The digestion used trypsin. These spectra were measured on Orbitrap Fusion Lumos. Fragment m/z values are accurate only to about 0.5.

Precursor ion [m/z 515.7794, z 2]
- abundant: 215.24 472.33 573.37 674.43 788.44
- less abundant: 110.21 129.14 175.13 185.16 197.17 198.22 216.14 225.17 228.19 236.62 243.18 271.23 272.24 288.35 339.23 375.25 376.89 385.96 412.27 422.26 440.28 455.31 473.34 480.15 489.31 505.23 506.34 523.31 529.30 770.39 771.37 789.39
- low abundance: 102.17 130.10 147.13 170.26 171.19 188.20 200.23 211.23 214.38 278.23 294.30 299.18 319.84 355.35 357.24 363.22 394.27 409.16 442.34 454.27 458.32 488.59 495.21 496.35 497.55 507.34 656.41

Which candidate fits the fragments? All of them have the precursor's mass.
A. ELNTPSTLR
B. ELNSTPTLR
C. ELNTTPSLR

Final answer: C, ELNTTPSLR. For the b and y ions, the match counts are 9 for A, 8 for B and 13 for C.

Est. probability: 0.99
Fragment annotation: 472.33 (y4), 215.24 (a2), 788.44 (y7), 674.43 (y6), 573.37 (y5), 175.13 (y1), 225.17 (b2-H2O), 339.23 (b3-H2O), 243.18 (b2), 385.96 (y7-H2O(2+)), 455.31 (y4-NH3), 440.28 (b4-H2O), 288.35 (y2), 473.34 (y4 iso1), 375.25 (y3), 271.23 (y2-NH3), 789.39 (y7 iso1), 454.27 (y4-H2O), 102.17 (a1), 458.32 (b4)